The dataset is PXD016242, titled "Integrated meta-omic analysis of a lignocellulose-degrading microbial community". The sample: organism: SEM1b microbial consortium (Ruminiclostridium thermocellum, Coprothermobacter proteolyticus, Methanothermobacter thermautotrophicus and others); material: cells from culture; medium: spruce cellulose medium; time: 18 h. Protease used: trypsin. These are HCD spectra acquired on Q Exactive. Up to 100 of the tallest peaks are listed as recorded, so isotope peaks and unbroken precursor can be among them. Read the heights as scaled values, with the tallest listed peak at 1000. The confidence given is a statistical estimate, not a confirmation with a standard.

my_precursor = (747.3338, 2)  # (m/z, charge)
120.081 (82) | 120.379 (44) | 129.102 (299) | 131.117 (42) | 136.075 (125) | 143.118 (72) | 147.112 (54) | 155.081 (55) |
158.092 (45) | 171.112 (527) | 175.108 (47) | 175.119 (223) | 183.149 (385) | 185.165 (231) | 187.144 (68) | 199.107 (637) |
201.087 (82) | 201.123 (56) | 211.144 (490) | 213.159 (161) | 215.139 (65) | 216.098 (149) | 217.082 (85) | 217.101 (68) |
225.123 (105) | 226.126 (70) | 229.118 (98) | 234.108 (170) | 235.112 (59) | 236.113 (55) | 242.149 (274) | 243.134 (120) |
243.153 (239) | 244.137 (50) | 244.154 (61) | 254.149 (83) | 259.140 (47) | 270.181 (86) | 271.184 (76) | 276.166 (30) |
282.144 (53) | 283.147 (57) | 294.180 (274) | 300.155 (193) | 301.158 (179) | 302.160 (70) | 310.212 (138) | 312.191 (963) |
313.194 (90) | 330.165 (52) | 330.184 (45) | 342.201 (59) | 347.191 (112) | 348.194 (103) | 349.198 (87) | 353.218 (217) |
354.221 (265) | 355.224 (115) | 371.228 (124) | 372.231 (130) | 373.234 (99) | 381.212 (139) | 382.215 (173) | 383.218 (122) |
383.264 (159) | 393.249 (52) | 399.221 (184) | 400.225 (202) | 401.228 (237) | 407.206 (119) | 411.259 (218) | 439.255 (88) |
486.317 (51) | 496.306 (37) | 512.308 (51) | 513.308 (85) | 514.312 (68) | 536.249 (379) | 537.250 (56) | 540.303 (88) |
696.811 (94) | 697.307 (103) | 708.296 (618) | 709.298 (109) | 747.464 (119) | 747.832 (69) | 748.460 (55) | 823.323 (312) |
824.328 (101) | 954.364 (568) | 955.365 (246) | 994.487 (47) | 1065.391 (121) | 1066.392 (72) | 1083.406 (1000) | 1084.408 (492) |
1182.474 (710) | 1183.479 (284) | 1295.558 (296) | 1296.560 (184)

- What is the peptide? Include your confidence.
  TPLVEMDGDEMTR
Confidence in the match: almost certain
Alternative assignments: none in contention

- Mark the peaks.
  158.092 -> y_1-NH3, 171.112 -> a_2, 175.119 -> y_1, 183.149 -> int. PL-CO, 185.165 -> int. LV-CO, 199.107 -> b_2, 201.123 -> int. VE-CO, 211.144 -> int. PL, 213.159 -> int. LV, 229.118 -> int. VE, 259.140 -> y_2-NH3, 276.166 -> y_2, 294.180 -> b_3-H2O, 310.212 -> int. PLV, 312.191 -> b_3, 313.194 -> b_3 isotope, 342.201 -> int. LVE, 383.264 -> a_4, 393.249 -> b_4-H2O, 407.206 -> y_3, 411.259 -> b_4, 439.255 -> int. PLVE, 512.308 -> a_5, 536.249 -> y_4, 537.250 -> y_4 isotope, 540.303 -> b_5, 696.811 -> y_12++, 697.307 -> y_12++ isotope, 708.296 -> y_6, 709.298 -> y_6 isotope, 823.323 -> y_7, 824.328 -> y_7 isotope, 954.364 -> y_8, 955.365 -> y_8 isotope, 1065.391 -> y_9-H2O, 1066.392 -> y_9-H2O isotope, 1083.406 -> y_9, 1084.408 -> y_9 isotope, 1182.474 -> y_10, 1183.479 -> y_10 isotope, 1295.558 -> y_11, 1296.560 -> y_11 isotope

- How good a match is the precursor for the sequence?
  Taking 747.3342 as the calculated m/z, the error equals -0.5 ppm.